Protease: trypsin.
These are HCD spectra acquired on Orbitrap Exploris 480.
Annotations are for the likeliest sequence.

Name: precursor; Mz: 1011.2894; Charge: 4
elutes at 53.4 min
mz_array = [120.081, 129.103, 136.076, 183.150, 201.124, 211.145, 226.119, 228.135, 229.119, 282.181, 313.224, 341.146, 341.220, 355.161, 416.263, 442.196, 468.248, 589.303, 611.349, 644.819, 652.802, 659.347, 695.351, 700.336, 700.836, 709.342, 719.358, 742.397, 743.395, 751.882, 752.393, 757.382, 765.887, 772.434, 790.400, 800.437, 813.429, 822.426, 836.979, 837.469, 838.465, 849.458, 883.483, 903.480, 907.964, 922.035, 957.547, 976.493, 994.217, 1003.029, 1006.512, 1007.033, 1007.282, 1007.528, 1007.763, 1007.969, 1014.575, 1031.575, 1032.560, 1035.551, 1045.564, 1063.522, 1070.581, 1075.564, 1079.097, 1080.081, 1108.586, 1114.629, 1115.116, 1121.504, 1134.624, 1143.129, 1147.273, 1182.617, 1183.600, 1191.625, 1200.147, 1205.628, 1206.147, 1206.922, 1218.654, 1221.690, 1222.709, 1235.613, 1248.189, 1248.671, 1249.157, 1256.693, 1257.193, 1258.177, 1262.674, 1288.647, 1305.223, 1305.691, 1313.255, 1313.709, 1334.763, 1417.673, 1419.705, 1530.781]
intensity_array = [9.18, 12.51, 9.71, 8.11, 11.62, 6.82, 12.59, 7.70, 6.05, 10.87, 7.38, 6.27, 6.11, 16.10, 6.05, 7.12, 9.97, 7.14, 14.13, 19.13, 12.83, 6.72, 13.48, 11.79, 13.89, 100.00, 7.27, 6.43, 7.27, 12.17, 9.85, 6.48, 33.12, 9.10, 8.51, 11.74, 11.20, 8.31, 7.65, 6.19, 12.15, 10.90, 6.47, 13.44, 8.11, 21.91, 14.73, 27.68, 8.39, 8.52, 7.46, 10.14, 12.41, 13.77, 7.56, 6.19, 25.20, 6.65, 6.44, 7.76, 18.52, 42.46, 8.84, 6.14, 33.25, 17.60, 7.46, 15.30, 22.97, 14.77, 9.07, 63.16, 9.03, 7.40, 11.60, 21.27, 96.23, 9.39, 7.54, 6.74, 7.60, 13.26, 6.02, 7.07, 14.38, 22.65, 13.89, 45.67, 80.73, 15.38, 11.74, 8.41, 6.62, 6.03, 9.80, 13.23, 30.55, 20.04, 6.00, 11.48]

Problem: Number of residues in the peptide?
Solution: Peptide length = 38 residues.

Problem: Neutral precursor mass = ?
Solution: Taking the proton mass 1.00728 off the m/z and then multiplying by 4 gives 4041.128 Da.

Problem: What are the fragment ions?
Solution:
| m/z | ion |
|---|---|
| 709.34 | b13 2+ |
| 1200.15 | y23 2+ |
| 1257.19 | y24 2+ M+1 |
| 1143.13 | y22 2+ |
| 1256.69 | y24 2+ |
| 1063.52 | b10 |
| 1079.10 | y20 2+ |
| 765.89 | b14 2+ |
| 976.49 | b9 |
| 1014.58 | y19 2+ |
| 922.04 | y17 2+ |
| 1191.63 | y23-NH3 2+ |
| 1417.67 | b13 |
| 644.82 | b12 2+ |
| 355.16 | PQE internal |
| 1114.63 | y21 2+ |
| 957.55 | y18 2+ |
| 1248.19 | y24-NH3 2+ |
| 700.84 | b13-NH3 2+ |
| 1007.53 | p-NH3 4+ M+2 |
| 903.48 | y8 |
| 226.12 | PQ internal |
| 1007.28 | p-NH3 4+ M+1 |
| 700.34 | b13-H2O 2+ |
| 800.44 | y23 3+ |
| 201.12 | LS internal |
| 1530.78 | b14 |
| 813.43 | b8 |
| 1007.03 | p-NH3 4+ |
| 468.25 | PQEI internal |
| 1313.26 | y25 2+ |
| 136.08 | Y immonium |
| 772.43 | y7 |
| 1134.62 | y22-NH3 2+ |
| 1070.58 | y20-NH3 2+ |
| 1288.65 | b12 |
| 822.43 | b15 2+ |
| 907.96 | b17 2+ |
| 228.14 | b3 |
| 836.98 | y15 2+ |
| 313.22 | a4 |
| 743.40 | y21 3+ |
| 442.20 | SPQE internal |
| 659.35 | y6 |
| 1031.58 | y9 |
| 757.38 | b14-NH3 2+ |
| 742.40 | b7 |
| 341.22 | b4 |
| 416.26 | y4 |

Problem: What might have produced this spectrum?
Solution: LGGIYTHAYSPQEILNGAENAGLSIKEALKMLNEAGLR
Conf.: 99%

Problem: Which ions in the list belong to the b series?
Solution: b3, b4, b7, b8, b9, b10, b12, b13, b14, b15 and b17.

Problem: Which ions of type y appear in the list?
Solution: y4, y6, y7, y8, y9, y15, y17, y18, y19, y20, y21, y22, y23, y24 and y25.